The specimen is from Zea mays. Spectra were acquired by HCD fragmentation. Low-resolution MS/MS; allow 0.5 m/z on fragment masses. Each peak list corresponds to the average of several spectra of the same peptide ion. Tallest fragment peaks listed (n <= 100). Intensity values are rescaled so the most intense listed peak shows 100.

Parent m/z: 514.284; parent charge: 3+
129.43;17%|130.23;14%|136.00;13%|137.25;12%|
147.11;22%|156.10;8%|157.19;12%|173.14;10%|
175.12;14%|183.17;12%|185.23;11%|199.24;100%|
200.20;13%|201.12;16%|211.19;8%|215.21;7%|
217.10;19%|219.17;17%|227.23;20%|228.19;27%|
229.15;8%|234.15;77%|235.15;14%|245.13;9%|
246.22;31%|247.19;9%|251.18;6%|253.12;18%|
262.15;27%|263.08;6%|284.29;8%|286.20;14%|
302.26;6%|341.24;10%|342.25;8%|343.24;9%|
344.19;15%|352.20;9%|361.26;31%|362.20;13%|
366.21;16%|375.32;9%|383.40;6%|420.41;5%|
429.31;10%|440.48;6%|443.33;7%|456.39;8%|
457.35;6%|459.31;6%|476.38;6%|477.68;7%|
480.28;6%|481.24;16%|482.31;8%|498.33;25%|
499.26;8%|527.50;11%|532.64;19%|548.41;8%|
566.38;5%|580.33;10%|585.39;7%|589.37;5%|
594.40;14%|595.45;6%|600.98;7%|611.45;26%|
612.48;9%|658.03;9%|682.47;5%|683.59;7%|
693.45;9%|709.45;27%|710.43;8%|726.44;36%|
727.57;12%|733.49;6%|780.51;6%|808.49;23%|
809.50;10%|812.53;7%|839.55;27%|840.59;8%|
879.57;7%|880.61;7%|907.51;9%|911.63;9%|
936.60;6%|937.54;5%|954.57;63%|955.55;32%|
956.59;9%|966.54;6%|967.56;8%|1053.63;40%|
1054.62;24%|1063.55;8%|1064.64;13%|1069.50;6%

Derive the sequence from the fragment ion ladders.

In neutral form, the 3+ precursor at m/z 514.284 has a mass of 1539.830 Da.

y series (read from the C-terminus; start 19.018, water plus a proton):
y1 147.11: +128.09 = K/Q
y2 246.22: +99.11 = V
y3 361.26: +115.04 = D
y4 498.33: +137.07 = H
y5 611.45: +113.12 = L/I
y6 726.44: +114.99 = D
y7 839.55: +113.11 = L/I
y8 954.57: +115.02 = D
y9 1053.63: +99.06 = V
Final y -> MH+: 487.21 = a gap, left open

b ladder as read from the N-terminus, with a proton (1.007) as the base:
b2 227.23: +226.22 = a gap, perhaps E + P, or L/I + L/I
b3 341.24: +114.01 = N

Across the two ladders, b 341.24 to the complement of y 1053.63: 146.97 = F

Combined: (226.22 Da)NFVDLDLHDV(K/Q). These steps give only the mass of each gap. Read L as L or I.

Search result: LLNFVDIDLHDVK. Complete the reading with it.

226.22 Da is LL, whose residues add up to 226.168.
Calculated mass 1539.830 Da; observed 1539.830 Da.

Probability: 99%
Fragment matches: 147.11 y1, 199.24 a2, 227.23 b2, 228.19 y2-H2O, 246.22 y2, 341.24 b3, 344.19 y3-NH3, 361.26 y3, 420.41 y7 2+, 480.28 y4-H2O, 498.33 y4, 499.26 y4 M+1, 527.50 y9 2+, 594.40 y5-NH3, 595.45 y5-NH3 M+1, 600.98 y10 2+, 611.45 y5, 612.48 y5 M+1, 658.03 y11 2+, 709.45 y6-NH3, 710.43 y6-NH3 M+1, 726.44 y6, 727.57 y6 M+1, 839.55 y7, 840.59 y7 M+1, 954.57 y8, 955.55 y8 M+1, 1053.63 y9, 1054.62 y9 M+1